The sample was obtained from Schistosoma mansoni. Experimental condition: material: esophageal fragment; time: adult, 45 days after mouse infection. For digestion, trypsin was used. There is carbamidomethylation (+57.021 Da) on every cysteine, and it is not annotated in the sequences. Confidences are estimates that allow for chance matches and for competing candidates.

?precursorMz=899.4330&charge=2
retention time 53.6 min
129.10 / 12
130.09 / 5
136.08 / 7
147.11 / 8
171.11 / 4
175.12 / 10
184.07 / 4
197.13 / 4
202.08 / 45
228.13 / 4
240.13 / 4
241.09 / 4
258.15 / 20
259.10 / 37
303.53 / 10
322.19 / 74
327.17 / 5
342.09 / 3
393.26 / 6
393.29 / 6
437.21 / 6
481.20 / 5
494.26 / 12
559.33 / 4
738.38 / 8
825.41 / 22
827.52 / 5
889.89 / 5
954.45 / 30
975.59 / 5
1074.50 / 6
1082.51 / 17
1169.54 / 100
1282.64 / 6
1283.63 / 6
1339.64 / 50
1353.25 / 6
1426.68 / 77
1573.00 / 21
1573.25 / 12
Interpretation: NSGLSGLSQESTSLDFR [confident, 99%]
Modifications: none | Calculated monoisotopic mass: 1796.8541 Da | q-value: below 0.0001 | Observed mass: 1796.851 Da | Residues whose order the peaks leave open: N1-S2, T12-L14
Fragment assignments: 171.11 int. GL; 175.12 y1; 184.07 b2-H2O; 202.08 b2; 240.13 int. SGL-H2O; 241.09 b3-H2O; 258.15 int. SGL; 259.10 b3; 322.19 y2; 437.21 y3; 738.38 y6; 825.41 y7; 954.45 y8; 1082.51 y9; 1169.54 y10; 1282.64 y11; 1283.63 y11 isotope; 1339.64 y12; 1426.68 y13